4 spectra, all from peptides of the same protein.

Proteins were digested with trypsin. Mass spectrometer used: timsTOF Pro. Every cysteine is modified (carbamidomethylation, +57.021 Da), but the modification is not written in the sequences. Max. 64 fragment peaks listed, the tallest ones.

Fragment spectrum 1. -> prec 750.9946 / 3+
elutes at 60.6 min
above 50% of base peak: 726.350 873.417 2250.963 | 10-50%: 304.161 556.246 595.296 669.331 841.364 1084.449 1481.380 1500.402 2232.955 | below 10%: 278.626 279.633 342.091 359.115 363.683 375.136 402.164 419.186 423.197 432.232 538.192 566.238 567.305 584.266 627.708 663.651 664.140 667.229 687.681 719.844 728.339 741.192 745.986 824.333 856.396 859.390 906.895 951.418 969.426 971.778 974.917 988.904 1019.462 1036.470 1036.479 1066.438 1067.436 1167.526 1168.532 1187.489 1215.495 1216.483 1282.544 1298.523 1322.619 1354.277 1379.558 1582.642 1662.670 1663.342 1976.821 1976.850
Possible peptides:
  RFQYMDQDMYFGLHDER [secure, 99%]
Marked peaks: 2250.963: precursor, 726.350: b(5), 873.417: y(7), 1084.449: b(8), 841.364: b(6), 595.296: b(4), 556.246: y(4), 304.161: y(2), 669.331: y(5), 1036.479: y(8), 1168.532: y(9) 13C, 1067.436: b(8)-NH3, 363.683: y(6)++, 1215.495: b(9), 824.333: b(6)-NH3, 584.266: y(9)++, 1582.642: b(12), 419.186: y(3), 1167.526: y(9), 432.232: b(3), 1187.489: a(9), 1066.438: b(8)-H2O, 969.426: b(7), 856.396: y(7)-NH3, 1282.544: y(10), 538.192: int QYMD, 567.305: a(4), 1019.462: y(8)-NH3, 423.197: int GLHD, 951.418: b(7)-H2O, 278.626: y(4)++, 402.164: y(3)-NH3

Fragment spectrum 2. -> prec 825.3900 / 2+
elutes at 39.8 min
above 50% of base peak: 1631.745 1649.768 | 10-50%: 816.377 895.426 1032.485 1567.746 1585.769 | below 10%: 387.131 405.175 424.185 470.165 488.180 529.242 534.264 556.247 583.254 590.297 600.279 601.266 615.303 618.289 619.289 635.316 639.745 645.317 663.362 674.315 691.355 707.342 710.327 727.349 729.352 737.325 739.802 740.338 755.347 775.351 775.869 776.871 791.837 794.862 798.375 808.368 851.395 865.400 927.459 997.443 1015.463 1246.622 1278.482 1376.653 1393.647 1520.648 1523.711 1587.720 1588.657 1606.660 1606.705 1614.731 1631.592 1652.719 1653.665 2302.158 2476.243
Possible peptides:
  QQM[Oxidation]TLHPYTPFDR [secure, 99%]
Marked peaks: 1649.768: precursor, 816.377: precursor-H2O++, 895.426: y(7), 1032.485: y(8), 755.347: b(6), 534.264: y(4), 635.316: y(5), 1246.622: y(10), 727.349: a(6), 997.443: b(8)-H2O, 600.279: b(5)-H2O, 798.375: y(6), 618.289: b(5), 1393.647: y(11), 1015.463: b(8), 387.131: b(3)-NH3, 590.297: a(5), 488.180: b(4)-NH3, 615.303: y(10)-NH3++, 601.266: b(5)-NH3

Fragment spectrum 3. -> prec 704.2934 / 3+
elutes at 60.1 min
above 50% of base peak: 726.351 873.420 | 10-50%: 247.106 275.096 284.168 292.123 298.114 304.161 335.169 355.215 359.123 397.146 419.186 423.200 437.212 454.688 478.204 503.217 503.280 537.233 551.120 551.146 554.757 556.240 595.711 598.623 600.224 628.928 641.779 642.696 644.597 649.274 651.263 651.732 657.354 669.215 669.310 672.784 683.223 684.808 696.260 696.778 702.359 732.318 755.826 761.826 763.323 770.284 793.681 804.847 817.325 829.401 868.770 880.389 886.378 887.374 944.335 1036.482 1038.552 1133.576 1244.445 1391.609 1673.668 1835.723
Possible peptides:
  FQYM[Oxidation]DQDMYFGLHDER [secure, 99%]
Marked peaks: 726.351: y(6), 873.420: y(7), 556.240: y(4), 1036.482: y(8), 1835.723: y(14), 763.323: y(12)++, 641.779: y(10)++, 419.186: y(3), 335.169: y(5)++, 437.212: y(7)++, 944.335: b(7), 423.200: int GLHD, 304.161: y(2)

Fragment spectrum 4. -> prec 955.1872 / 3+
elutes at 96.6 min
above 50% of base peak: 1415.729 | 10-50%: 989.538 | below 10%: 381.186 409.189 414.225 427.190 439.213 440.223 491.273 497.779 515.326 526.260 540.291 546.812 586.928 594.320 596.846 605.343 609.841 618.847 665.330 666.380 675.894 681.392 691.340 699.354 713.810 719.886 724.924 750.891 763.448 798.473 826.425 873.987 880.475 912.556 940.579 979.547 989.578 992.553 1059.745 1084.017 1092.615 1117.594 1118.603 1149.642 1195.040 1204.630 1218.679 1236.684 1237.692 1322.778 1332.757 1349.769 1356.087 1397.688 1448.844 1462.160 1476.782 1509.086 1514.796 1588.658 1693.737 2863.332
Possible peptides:
  [Gln->pyro-Glu]-QVVEVDKVVLGSLVPNSQPETFINIR [secure, 99%]
Marked peaks: 1415.729: y(12), 989.538: y(8), 1149.642: b(11), 546.812: b(10)++, 609.841: b(12)-H2O++, 979.547: b(9), 1448.844: b(14), 1332.757: b(13)-NH3, 1514.796: y(13), 427.190: int PNSQ, 880.475: b(8), 1118.603: y(9) 13C, 618.847: b(12)++, 1218.679: b(12)-H2O, 1117.594: y(9), 763.448: y(6), 1092.615: b(10), 992.553: y(18)++, 666.380: b(13)-H2O++, 699.354: y(12)-H2O++, 439.213: b(4), 1349.769: b(13), 1204.630: y(10), 724.924: b(14)++, 515.326: y(4), 873.987: b(17)++, 1236.684: b(12)

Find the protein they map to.
Venom factor isoform X1 (LOC106592053, A0ABM3DZ83, Salmo salar).